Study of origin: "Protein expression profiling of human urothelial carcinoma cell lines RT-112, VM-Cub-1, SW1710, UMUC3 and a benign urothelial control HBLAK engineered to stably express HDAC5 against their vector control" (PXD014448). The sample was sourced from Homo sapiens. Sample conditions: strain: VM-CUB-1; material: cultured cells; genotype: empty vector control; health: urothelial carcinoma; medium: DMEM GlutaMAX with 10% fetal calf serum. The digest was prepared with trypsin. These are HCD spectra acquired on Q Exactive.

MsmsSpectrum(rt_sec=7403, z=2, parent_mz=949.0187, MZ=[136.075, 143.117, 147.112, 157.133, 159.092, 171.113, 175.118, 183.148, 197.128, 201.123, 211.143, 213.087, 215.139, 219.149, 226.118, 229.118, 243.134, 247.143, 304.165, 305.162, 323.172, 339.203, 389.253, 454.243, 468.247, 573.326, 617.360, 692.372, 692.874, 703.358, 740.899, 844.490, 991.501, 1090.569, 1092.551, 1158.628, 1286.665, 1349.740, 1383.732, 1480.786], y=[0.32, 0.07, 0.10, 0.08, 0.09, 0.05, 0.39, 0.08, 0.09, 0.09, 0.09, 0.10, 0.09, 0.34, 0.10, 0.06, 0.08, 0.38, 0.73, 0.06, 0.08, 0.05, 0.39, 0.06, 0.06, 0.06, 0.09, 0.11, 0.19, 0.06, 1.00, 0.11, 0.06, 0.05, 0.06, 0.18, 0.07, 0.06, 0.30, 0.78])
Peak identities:
740.899: y12^2+
1480.786: y12
304.165: b3
175.118: y1
389.253: y3
247.143: b2
219.149: a2
1383.732: y11
1158.628: y9
844.490: y7
692.372: y11^2+
226.118: PQ internal
617.360: y5
215.139: TL internal
201.123: LD-28 internal
159.092: imm(W)
211.143: LP internal
197.128: TL-18 internal
183.148: LP-28 internal
323.172: PPQ internal
143.117: GL-28 internal
229.118: LD internal
171.113: GL internal
Peptide matches:
  FVGLPPQWQNILDTLR (0.99)
Modifications: none
Chemical formula: C89H137N23O23
Calculated monoisotopic mass: 1896.0258 Da
Intensity explained: 79%
Backbone bonds with an ion: 9 of 15
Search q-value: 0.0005
From protein: Serine/threonine-protein kinase PAK 6 (PAK6, Q9NQU5)
Position in protein: 33-48
Species: Homo sapiens
Observed mass: 1896.023 Da
Order not fixed by the main ion series: F1-V2, P6-Q7, W8-Q9, N10-I11, L12-D13, T14-L15